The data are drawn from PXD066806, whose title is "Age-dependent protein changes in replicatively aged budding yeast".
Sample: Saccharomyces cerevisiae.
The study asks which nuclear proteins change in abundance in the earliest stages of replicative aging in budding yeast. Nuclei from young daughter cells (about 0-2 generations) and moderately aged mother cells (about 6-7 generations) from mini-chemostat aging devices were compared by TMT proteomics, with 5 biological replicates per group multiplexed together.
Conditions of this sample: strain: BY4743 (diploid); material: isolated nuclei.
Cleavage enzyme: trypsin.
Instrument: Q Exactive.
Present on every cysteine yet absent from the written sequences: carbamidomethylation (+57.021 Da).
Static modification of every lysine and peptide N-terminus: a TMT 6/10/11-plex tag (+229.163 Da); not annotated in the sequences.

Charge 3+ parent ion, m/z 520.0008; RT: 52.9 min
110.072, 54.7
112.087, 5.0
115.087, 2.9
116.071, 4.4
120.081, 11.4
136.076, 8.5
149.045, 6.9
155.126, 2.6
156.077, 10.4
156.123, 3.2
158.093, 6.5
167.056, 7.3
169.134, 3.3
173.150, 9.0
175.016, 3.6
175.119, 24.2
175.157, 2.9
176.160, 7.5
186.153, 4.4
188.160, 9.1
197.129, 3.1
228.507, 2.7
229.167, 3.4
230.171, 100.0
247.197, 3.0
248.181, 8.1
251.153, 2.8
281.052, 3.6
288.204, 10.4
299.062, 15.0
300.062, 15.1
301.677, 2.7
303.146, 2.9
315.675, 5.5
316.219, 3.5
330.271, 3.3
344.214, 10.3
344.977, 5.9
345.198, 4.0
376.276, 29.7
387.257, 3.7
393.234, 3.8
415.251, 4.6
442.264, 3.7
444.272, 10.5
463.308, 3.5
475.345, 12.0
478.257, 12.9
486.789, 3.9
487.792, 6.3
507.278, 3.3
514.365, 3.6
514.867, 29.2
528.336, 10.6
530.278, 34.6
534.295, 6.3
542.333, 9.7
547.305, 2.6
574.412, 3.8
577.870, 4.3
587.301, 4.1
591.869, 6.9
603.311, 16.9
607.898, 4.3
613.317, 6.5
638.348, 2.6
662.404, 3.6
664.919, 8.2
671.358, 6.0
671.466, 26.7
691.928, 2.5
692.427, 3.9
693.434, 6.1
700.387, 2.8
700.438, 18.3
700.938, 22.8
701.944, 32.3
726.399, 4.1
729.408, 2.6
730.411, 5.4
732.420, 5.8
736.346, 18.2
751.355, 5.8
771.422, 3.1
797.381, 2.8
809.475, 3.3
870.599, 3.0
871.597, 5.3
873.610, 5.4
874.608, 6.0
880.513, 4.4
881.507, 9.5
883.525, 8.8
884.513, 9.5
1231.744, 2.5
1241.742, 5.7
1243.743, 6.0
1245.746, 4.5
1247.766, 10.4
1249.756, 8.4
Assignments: intact tag at 230.17, b3 at 530.28, y1 at 376.28, y5++ at 514.87, y4 at 671.47, y2 at 475.35, b4++ at 444.27, b1 at 344.21, b6++ at 542.33, b7++ at 591.87, b2 at 415.25, y7++ at 607.90, y3 at 574.41, a2 at 387.26, a1 at 316.22
Shortlist:
1. NADKPVVK, probability 99%
Matched intensity: 32% | Cleavages seen: 7 of 7 | Protein: eIF-2-alpha kinase activator GCN1 (GCN1, P33892) | Protein positions: 955-962 | Organism: Saccharomyces cerevisiae | Measured neutral mass: 1556.981 Da